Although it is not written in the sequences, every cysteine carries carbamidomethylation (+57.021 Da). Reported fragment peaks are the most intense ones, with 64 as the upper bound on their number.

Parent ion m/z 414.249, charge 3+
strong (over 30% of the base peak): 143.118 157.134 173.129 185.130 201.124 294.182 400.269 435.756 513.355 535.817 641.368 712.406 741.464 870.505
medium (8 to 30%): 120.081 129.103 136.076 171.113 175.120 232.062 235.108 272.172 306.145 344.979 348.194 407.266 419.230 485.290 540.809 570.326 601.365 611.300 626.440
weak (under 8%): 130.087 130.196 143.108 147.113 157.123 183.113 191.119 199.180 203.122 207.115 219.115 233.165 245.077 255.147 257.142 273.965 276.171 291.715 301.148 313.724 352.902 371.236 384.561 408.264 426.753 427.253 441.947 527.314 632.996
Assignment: AVTVEDLIKPR (high)
Bond coverage: 8 of 10
Organism: Homo sapiens
Fragment annotation: {"175.12": "y1+", "272.17": "y2+", "400.27": "y3+", "513.36": "y4+", "626.44": "y5+", "313.72": "y5++", "741.46": "y6+", "870.51": "y7+", "435.76": "y7++", "535.82": "y9++", "171.11": "b2+", "371.24": "b4+", "485.29": "b9++", "255.15": "y2-NH3+", "426.75": "y7-H2O++", "427.25": "y7-NH3++", "143.12": "a2+"}

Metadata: In terms of species, the sample is from Homo sapiens. Acquired with HCD fragmentation.